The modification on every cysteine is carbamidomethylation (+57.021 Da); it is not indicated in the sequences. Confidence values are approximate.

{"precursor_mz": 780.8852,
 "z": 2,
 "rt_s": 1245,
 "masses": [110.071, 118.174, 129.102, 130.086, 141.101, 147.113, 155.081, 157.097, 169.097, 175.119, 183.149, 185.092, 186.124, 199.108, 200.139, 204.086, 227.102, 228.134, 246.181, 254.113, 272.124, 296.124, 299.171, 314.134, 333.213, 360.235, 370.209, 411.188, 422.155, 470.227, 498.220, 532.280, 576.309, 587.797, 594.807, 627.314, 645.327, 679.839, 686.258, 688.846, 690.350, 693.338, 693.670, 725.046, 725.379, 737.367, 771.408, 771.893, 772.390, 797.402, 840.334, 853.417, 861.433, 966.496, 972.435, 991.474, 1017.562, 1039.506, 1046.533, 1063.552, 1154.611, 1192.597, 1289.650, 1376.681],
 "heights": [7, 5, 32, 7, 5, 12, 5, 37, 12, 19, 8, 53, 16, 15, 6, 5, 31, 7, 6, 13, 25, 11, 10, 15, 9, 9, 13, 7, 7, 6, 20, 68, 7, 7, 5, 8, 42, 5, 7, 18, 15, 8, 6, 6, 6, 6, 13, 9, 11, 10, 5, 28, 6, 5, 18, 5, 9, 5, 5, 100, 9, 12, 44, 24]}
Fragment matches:
1063.552 → y9
532.280 → y9^2
185.092 → b2
1289.650 → y11
645.327 → y11^2
157.097 → a2
227.102 → int PE
853.417 → y7
272.124 → b3
1376.681 → y12
498.220 → b5
175.119 → y1
688.846 → y12^2
186.124 → int GK
690.350 → y6
199.108 → int PE-CO
314.134 → int SPE
254.113 → b3-H2O
1192.597 → y10
296.124 → int SPE-H2O
360.235 → y3
411.188 → int PSPE
587.797 → y10-H2O^2
576.309 → y5
737.367 → y13^2
470.227 → a5
1046.533 → y9-NH3
966.496 → y8
679.839 → y12-H2O^2
ID: SPSPEPIYNSEGKR
Conf.: 0.99
Elemental formula: C67H105N19O24
Bonds covered: 11 of 13
Organism: Homo sapiens
Precursor neutral mass: 1559.756 Da
Order not fixed by the main ion series: S10-E11, G12-K13

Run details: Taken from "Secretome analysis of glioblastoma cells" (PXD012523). The sample is from Homo sapiens. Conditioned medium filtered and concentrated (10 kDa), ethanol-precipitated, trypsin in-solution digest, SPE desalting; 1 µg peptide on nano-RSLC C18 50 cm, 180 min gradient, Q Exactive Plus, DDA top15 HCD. Conditions of this sample: strain: LN308 glioblastoma cell line; material: conditioned medium (secretome); medium: serum-free DMEM; extract: ethanol-precipitated proteins, tryptic digest. Digestion enzyme: trypsin. The data were collected using HCD fragmentation.